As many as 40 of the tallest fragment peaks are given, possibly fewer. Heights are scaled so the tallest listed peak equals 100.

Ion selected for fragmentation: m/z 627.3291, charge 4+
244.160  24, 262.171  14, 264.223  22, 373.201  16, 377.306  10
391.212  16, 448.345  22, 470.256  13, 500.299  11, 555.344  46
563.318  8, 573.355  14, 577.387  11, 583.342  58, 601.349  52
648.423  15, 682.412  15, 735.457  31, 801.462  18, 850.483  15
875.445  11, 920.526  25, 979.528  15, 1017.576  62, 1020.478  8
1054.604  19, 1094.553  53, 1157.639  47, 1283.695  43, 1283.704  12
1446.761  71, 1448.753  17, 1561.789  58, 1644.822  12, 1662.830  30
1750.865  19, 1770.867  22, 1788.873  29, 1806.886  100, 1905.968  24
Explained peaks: 244.160 -> b2-H2O; 262.171 -> b2; 264.223 -> y2; 373.201 -> b3-H2O; 377.306 -> y3; 391.212 -> b3; 448.345 -> y4; 470.256 -> b4-H2O; 573.355 -> a5; 577.387 -> y5; 583.342 -> b5-H2O; 601.349 -> b5; 648.423 -> y6; 682.412 -> b6-H2O; 735.457 -> y7; 850.483 -> y8; 875.445 -> y16²⁺; 979.528 -> y9; 1094.553 -> y10; 1283.695 -> y12; 1446.761 -> y13; 1561.789 -> y14; 1644.822 -> y15-H2O; 1662.830 -> y15; 1788.873 -> y17-H2O; 1806.886 -> y17; 1905.968 -> y18
Proposed sequence: EK(+4)EPIVGSTDYGK(+4)DEDSAEALLK(+4)
Confidence in the match: confident, 99%
Modified residues: a SILAC label on K2, a SILAC label on K13 and a SILAC label on K23
Formula: C107H160[2H]12N26O42
Calculated mass: 2505.2876 Da
Matched intensity: 72%
Protein: Spectrin alpha chain, non-erythrocytic 1 (SPTAN1, Q13813)
Location: 908-930
Species: Homo sapiens
Order taken from the database: E1-K2, P4-I5, G12-K13, L22-K23

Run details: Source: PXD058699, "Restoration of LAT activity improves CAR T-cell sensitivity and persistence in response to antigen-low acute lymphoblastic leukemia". The origin of the sample is Homo sapiens. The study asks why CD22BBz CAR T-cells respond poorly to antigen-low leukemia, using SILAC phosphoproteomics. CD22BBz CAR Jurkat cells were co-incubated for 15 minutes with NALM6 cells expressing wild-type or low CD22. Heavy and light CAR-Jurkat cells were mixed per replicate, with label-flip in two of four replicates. Proteolysis was carried out with trypsin. Data acquired on Q Exactive HF-X. Fragments with a clear isotope pattern were recalculated as singly charged ions.